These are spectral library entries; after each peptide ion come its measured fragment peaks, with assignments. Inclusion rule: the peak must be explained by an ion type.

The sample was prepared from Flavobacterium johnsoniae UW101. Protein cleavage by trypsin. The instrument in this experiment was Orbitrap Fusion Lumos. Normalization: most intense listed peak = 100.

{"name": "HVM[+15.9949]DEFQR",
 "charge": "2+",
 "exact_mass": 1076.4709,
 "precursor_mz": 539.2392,
 "x": [110.070,112.086,120.080,158.091,175.118,209.138,237.133,286.149,320.170,366.158,435.196,450.243,499.193,507.241,530.234,561.274,579.285,628.236,694.310,711.302,775.302,777.347,823.334,841.345,876.415,940.411],
 "intensity": [55,2,2,2,12,85,53,4,2,2,3,8,5,41,5,2,26,5,17,2,4,100,2,37,48,18],
 "assignment": ["Imm-H","Imm-R-17","Imm-F","y1-17","y1","a2","b2","y2-17","b3-64","b3-18","b4-64","y3","b4","precursor-64^2+","precursor-18^2+","y4-18","y4","b5","y5","b6-64","b6","y6-64","y6-18","y6","y7-64","y7"]}
Certainty: 99%